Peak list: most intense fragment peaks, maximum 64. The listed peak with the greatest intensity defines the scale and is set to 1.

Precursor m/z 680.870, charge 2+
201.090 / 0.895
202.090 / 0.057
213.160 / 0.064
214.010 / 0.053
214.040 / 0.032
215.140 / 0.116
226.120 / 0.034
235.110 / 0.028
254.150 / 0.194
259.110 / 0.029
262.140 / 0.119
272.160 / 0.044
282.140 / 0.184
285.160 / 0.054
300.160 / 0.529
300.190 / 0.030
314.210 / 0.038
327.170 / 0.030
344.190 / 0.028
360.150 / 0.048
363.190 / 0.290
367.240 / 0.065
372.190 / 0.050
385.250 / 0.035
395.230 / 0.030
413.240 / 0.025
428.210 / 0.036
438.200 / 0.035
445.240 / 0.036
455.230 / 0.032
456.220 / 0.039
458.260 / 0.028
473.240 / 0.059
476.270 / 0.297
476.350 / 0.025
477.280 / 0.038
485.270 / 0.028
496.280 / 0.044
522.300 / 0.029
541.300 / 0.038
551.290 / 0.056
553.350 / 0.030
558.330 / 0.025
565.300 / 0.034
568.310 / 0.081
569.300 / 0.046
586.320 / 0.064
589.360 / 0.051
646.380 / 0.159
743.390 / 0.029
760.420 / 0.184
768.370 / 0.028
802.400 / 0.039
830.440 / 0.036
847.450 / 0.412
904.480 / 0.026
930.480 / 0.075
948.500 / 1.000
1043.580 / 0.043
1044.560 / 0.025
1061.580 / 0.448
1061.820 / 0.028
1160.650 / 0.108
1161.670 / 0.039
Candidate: EAVITSNGLLTDK
Chance of being right: 99%
Formula: C58H101N15O22 | Matched intensity: 78% | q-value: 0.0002 | Protein match: Alpha-aminoadipic semialdehyde synthase, mitochondrial (Aass_predicted, A6IE72) | Position in protein: 101-113 | Protein's organism: Rattus norvegicus | Precursor neutral mass: 1359.725 Da | Residues the ladder does not order: E1-A2, D12-K13
Interpreted peaks: b2 (201.090), int(VI) (213.160), int(IT) (215.140), y2 (262.140), a3 (272.160), b3-H2O (282.140), b3 (300.160), int(VIT) (314.210), int(TSNG) (360.150), y3 (363.190), int(SNGL) (372.190), b4-H2O (395.230), b4 (413.240), y4-H2O (458.260), y4 (476.270), b5-H2O (496.280), y10-H2O^2 (522.300), y5 (589.360), y6 (646.380), y7-NH3 (743.390), y7 (760.420), y8-NH3 (830.440), y8 (847.450), y9-H2O (930.480), y9 (948.500), y10-H2O (1043.580), y10-NH3 (1044.560), y10 (1061.580), y11 (1160.650)

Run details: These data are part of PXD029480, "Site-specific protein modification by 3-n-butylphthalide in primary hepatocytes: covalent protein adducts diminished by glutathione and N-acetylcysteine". Sample from Rattus norvegicus. The study compares the hepatotoxicity of 3-n-butylphthalide and its major metabolites in primary human and rat hepatocytes, and maps covalent protein adducts formed by the reactive metabolite 3-OH-NBP. It also tests whether glutathione or N-acetylcysteine reduces these adducts. The single deposited run appears to be a control sample from rat hepatocytes. The peptides come from proteins digested with trypsin. Tandem mass spectra were obtained on Q Exactive HF-X.